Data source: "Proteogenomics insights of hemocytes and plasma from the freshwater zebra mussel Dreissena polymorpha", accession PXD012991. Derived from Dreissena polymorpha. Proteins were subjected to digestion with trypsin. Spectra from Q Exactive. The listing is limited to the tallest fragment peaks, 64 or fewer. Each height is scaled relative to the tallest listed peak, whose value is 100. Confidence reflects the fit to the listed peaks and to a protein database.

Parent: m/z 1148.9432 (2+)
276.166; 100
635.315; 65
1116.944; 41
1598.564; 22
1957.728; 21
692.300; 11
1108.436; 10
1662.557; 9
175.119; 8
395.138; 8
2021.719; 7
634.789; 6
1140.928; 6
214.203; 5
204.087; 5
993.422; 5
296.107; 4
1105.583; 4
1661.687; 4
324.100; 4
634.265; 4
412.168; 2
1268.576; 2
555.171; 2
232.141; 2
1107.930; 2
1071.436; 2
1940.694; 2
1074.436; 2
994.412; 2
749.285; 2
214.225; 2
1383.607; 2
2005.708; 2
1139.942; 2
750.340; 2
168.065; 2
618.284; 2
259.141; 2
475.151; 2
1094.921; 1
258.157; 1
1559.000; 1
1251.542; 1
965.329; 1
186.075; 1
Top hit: C[+57.0215]YAC[+57.0215]PM[+15.9949]DDTTC[+57.0215]RDPFDTR [confident]
Modifications: carbamidomethylation on C1, carbamidomethylation on C4, oxidation on M6 and carbamidomethylation on C11
Elemental formula: C91H137N27O35S4
Mass error: +2.8 ppm
Explained intensity: 83%
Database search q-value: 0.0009
From protein: Protein quiver (DPMN_185847, A0A9D4DPE0)
Protein positions: 25-42
Species: Dreissena polymorpha
Observed mass: 2295.872 Da
Order taken from the database: C1-Y2, P5-D7, T9-R12, P14-D16
Fragment ions:
ion	m/z
y1	175.119
y2-H2O	258.157
y2-NH3	259.141
y2	276.166
a2	296.107
b2	324.100
b3	395.138
internal PM[+15.9949]DD	475.151
b4	555.171
y5-NH3	618.284
y10 2+	634.789
y5	635.315
y11 2+	692.300
y6	750.340
p-CH4SO 2+	1116.944
p-H2O 2+	1139.942
y10-NH3	1251.542
y10	1268.576
y11	1383.607
b13-CH4SO	1598.564
b13	1662.557
b16-CH4SO	1957.728
b16	2021.719